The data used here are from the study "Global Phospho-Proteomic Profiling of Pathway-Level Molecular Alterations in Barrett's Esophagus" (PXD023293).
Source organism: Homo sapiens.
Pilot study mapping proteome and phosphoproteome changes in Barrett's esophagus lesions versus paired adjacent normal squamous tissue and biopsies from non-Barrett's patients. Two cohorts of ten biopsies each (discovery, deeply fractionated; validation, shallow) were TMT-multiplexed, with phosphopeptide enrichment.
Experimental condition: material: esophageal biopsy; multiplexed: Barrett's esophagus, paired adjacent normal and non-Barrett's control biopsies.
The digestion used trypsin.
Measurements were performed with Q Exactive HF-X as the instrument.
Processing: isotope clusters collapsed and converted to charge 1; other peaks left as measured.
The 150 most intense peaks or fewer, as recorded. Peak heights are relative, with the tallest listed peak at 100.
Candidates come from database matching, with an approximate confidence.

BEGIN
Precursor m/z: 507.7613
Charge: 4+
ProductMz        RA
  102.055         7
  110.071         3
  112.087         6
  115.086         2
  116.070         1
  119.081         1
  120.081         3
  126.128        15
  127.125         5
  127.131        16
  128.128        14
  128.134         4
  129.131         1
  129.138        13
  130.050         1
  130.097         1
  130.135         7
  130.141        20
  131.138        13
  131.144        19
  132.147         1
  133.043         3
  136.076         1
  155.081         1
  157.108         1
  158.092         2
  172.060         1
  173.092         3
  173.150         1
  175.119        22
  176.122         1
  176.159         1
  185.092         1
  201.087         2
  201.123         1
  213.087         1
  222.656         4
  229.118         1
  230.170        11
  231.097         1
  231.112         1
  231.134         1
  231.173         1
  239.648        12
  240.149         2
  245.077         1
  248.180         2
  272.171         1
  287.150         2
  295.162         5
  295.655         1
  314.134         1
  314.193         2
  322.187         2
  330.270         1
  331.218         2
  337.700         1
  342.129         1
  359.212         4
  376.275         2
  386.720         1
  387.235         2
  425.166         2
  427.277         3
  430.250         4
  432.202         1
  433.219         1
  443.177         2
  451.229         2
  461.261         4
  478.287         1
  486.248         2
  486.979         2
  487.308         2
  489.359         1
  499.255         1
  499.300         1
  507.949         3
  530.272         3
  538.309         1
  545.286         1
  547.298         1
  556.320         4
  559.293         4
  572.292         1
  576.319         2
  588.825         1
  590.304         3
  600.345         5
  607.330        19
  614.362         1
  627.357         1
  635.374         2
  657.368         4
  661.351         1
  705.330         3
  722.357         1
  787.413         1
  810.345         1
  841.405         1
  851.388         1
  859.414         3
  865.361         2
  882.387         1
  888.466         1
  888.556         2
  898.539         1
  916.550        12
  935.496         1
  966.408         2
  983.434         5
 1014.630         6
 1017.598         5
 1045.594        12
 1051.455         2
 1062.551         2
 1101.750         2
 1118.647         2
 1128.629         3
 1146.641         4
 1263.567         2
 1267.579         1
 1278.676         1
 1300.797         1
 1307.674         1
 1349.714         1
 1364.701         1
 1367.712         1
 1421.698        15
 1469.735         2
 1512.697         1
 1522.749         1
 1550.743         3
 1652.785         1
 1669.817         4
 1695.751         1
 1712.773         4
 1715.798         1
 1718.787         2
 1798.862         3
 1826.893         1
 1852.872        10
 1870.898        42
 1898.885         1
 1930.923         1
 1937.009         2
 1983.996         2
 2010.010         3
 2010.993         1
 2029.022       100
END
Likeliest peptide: (tmt)-EAEK(tmt)ETC(cam)DEFRR
Estimated confidence: very strong, 99%
Mods: a TMT 6/10/11-plex tag on the N-terminus, a TMT 6/10/11-plex tag on K4 and carbamidomethylation on C7
Elemental formula: C79[13C]8H140N22[15N]2O29S
Error: +0.6 ppm
Matched intensity: 53%
Bond coverage: 11 of 11
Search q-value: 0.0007
Protein: Serine protease inhibitor Kazal-type 5 (SPINK5, Q9NQ38)
Position in protein: 626-637
Observed mass: 2027.016 Da
What each peak is: immonium E at 102.055, immonium R-NH3 at 112.087, immonium F at 120.081, tag reporter at 126.128, tag reporter at 127.125, tag reporter at 127.131, tag reporter at 128.128, tag reporter at 128.134, tag reporter at 129.131, tag reporter at 129.138, tag reporter at 130.135, tag reporter at 130.141, tag reporter at 131.138, tag reporter at 131.144, tag reporter 13C at 132.147, immonium C(cam) at 133.043, y1-H2O at 157.108, y1-NH3 at 158.092, y1 at 175.119, y1 13C at 176.122, tag ion at 230.170, y3-NH3 2+ at 231.134, y3 2+ at 239.648, y3 2+ 13C at 240.149, y4-H2O 2+ at 295.162, y4-NH3 2+ at 295.655, y2-NH3 at 314.193, y2 at 331.218, b1 at 359.212, b2 at 430.250, int EFR at 433.219, y3-NH3 at 461.261, y3 at 478.287, b3 at 559.293, y4-NH3 at 590.304, y4 at 607.330, y5-NH3 at 705.330, y5 at 722.357, y6-NH3 at 865.361, y6 at 882.387, a4 at 888.556, b4-H2O at 898.539, b4 at 916.550, y7-NH3 at 966.408, y7 at 983.434, a5 at 1017.598, b5 at 1045.594, a6 at 1118.647, b6-H2O at 1128.629, b6 at 1146.641, b8 at 1421.698, y9 at 1469.735, a9 at 1522.749, b9 at 1550.743, y11-NH3 at 1652.785, y11 at 1669.817